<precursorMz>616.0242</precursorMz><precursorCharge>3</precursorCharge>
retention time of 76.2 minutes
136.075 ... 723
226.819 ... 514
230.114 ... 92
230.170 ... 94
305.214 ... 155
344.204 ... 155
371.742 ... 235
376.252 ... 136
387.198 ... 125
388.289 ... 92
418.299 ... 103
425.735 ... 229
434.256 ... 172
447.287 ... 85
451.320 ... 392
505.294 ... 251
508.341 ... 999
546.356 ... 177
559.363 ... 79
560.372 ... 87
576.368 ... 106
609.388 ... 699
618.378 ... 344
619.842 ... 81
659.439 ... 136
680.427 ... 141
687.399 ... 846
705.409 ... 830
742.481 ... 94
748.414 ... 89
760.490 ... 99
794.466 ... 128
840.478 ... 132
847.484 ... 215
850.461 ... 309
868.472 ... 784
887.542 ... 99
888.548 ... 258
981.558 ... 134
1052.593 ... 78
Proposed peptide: (+304.21)-EALSYLANATGK(+304.21) (99%)
PTMs: a TMTpro tag on the N-terminus and a TMTpro tag on K12; Calculated monoisotopic mass: 1845.0493 Da; Error: +0.8 ppm; Matched intensity: 69%; Bonds covered: 11 of 11; Neutral mass: 1845.051 Da; Order not fixed by the main ion series: none
Peaks accounted for:
imm Y	136.075
int. ATG	230.114
tag ion	305.214
b1	434.256
y1	451.320
b2	505.294
y2	508.341
y3	609.388
b3	618.378
y4	680.427
b4-H2O	687.399
b4	705.409
y5	794.466
a5	840.478
b5-H2O	850.461
b5	868.472
b6	981.558
b7	1052.593

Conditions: The enzyme used for digestion was trypsin. The experiment used Orbitrap Fusion Lumos as its mass spectrometer.